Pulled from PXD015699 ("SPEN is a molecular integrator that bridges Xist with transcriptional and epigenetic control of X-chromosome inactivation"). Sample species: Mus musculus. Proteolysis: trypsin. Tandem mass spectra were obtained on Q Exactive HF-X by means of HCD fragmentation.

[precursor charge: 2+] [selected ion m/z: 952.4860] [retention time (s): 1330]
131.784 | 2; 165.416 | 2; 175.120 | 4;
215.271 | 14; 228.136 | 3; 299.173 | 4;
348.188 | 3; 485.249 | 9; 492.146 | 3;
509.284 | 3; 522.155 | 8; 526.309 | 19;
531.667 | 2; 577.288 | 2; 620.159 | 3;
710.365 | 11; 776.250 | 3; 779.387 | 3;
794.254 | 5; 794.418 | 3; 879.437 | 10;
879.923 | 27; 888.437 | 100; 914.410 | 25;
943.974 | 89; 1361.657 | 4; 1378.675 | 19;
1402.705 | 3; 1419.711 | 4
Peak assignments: 228.136 -> b2, 299.173 -> b3, 348.188 -> y3, 485.249 -> y4, 509.284 -> b5-NH3, 526.309 -> b5, 710.365 -> b14^2+, 794.418 -> b9, 879.437 -> b17^2+, 943.974 -> p-NH3^2+, 1361.657 -> y13-NH3, 1378.675 -> y13, 1402.705 -> b14-NH3, 1419.711 -> b14
Top hit: INAARPGGGRPGWEHSNK
How sure: good
Competing matches: none in contention
PTMs: none
Precursor error: +0.7 ppm
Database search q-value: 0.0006
From protein: E3 ubiquitin-protein ligase RBBP6 (Rbbp6, P97868)
Residues the ladder does not order: I1-N2, A4-R5, P6-G9, R10-E14, S16-N17